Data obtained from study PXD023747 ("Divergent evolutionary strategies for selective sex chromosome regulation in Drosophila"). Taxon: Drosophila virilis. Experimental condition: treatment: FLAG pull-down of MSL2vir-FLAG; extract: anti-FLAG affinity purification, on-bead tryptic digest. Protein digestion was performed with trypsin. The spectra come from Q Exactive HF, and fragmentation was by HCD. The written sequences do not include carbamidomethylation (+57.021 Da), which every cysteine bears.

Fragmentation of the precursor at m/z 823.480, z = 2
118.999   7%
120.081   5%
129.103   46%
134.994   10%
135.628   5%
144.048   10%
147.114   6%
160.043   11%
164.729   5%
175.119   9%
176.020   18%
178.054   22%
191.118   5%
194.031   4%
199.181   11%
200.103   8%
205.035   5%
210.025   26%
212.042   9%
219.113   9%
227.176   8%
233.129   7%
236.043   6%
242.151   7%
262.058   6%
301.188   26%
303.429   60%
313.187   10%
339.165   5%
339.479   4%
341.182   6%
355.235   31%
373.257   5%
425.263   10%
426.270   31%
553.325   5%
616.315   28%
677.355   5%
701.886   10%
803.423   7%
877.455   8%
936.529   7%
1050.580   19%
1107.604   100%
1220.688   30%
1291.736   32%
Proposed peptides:
1) LLQAIGNLGNVQHIR 99%
Modified residues: none
Theoretical neutral mass: 1644.9424 Da
Explained intensity: 47%
Cleavages seen: 9 of 14
Order not shown by the fragments: L8-V11, H13-I14
Fragment matches: {"175.119": "y(1)", "199.181": "a(2)", "200.103": "internal QA", "227.176": "b(2)", "242.151": "internal LQ", "313.187": "internal LQA", "355.235": "b(3)", "425.263": "y(3)", "426.270": "b(4)", "553.325": "y(4)", "701.886": "y(13)-NH3^2", "936.529": "y(8)", "1050.580": "y(9)", "1107.604": "y(10)", "1220.688": "y(11)", "1291.736": "y(12)"}